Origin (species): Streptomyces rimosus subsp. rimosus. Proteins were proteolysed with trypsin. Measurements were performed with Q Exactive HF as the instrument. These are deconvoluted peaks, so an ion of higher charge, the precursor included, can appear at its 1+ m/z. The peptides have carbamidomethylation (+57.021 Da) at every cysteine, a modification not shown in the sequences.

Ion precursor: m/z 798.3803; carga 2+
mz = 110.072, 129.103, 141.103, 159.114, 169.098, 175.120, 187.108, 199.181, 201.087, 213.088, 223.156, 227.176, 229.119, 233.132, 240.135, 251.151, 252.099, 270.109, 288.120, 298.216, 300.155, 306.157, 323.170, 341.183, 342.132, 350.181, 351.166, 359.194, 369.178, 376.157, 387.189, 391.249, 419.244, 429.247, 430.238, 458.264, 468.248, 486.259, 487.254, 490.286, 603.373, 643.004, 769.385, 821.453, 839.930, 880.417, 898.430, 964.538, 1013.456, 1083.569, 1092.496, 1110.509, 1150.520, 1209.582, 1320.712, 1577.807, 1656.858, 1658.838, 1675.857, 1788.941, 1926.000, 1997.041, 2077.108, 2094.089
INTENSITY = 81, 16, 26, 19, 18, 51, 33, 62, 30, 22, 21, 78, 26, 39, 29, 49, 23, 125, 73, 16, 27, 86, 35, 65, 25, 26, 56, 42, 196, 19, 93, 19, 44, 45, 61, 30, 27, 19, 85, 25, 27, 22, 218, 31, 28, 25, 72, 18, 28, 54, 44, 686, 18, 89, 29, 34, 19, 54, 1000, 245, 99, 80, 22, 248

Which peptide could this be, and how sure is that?
EASVVPDEPGQGPGEK
Confidence: firm

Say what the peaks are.
1110.509 -> y11, 769.385 -> y8, 369.178 -> b4-H2O, 270.109 -> b3-H2O, 387.189 -> b4, 1209.582 -> y12, 487.254 -> y5, 288.120 -> b3, 898.430 -> y9, 1092.496 -> b11-NH3, 359.194 -> a4, 458.264 -> a5, 201.087 -> b2, 1013.456 -> y10, 468.248 -> b5-H2O, 342.132 -> int. PDE, 880.417 -> y9-H2O, 486.259 -> b5, 129.103 -> y1-H2O

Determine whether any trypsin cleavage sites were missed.
Missed cleavages: none.

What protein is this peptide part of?
ATPase (SRIMR7_33600, A0ABY3Z9U7), residues 110 to 125.

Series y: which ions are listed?
y5, y8, y9, y10, y11 and y12.

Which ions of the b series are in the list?
b2, b3, b4 and b5.